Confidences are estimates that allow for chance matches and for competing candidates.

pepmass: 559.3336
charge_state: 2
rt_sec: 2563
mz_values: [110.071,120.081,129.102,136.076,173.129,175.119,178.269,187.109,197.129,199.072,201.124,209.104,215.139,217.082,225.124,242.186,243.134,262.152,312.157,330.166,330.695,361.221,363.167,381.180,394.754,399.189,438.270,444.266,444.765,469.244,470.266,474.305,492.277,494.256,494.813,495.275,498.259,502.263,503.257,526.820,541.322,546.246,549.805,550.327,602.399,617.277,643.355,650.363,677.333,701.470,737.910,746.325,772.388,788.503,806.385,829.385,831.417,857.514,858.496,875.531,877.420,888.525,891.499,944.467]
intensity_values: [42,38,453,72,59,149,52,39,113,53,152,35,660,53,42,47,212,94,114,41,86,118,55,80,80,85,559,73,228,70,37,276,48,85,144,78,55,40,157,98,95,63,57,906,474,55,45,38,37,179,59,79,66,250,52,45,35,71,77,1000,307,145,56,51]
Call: EISSVKLVSR, 0.99
Calculated monoisotopic mass: 1116.6503 Da; Share of listed intensity explained: 64%; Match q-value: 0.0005; Protein: Proliferation marker protein Ki-67 (MKI67, P46013); Stretches of unproven order: none
Interpreted peaks:
mz,ion
173.129,internal IS-28
175.119,y1
187.109,internal SV
201.124,internal IS
215.139,a2
225.124,b2-18
242.186,internal KL
243.134,b2
262.152,y2
312.157,b3-18
330.166,b3
361.221,y3
394.754,y7(2+)
399.189,b4-18
438.270,y8(2+)
474.305,y4
494.813,y9(2+)
498.259,b5-18
550.327,precursor-18(2+)
602.399,y5
701.470,y6
788.503,y7
857.514,y8-18
858.496,y8-17
875.531,y8

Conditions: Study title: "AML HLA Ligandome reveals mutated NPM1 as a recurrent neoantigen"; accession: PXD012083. The sample was taken from Homo sapiens. Experimental condition: clinical group: acute myeloid leukemia; extract: HLA-bound peptides (immunoprecipitation). The analysis was done without digesting the sample with a protease. MS/MS fragmentation: HCD.